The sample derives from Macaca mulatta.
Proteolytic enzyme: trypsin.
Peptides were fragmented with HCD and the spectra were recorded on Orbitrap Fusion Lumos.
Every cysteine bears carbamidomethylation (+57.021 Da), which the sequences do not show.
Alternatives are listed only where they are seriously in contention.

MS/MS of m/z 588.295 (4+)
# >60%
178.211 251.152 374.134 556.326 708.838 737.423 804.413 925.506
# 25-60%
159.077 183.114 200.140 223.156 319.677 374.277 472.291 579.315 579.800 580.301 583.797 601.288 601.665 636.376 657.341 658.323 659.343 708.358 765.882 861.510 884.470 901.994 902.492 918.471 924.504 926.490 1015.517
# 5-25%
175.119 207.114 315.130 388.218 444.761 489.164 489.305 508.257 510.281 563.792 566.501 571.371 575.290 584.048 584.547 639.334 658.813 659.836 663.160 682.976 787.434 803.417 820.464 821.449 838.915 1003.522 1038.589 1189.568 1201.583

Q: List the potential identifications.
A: QVGNKFFLTNGEMM[Oxidation]TFDKVK
Probability correct: 90%
Other candidates: QVGNKFFLTNGEM[Oxidation]MTFDKVK - 10%

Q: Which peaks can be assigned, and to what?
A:
200.140	a2
374.277	y3
489.305	y4
508.257	y8^2+
510.281	b5-NH3
583.797	precursor-H2O^4+
584.048	precursor-NH3^4+
601.288	y10^2+
636.376	y5
657.341	b6-NH3
658.323	y11^2+
659.343	b12-H2O^2+
659.836	b12-NH3^2+
708.358	y18^3+
708.838	y12^2+
737.423	y6
803.417	b7-H2O
804.413	b7-NH3
820.464	y7-CH4SO
821.449	b7
838.915	y14^2+
884.470	y7
1015.517	y8
1201.583	y10

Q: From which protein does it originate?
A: Mannose-binding protein C (MBL2, A0A1D5R122), residues 140 to 159; number of other genes with the same peptide: 1.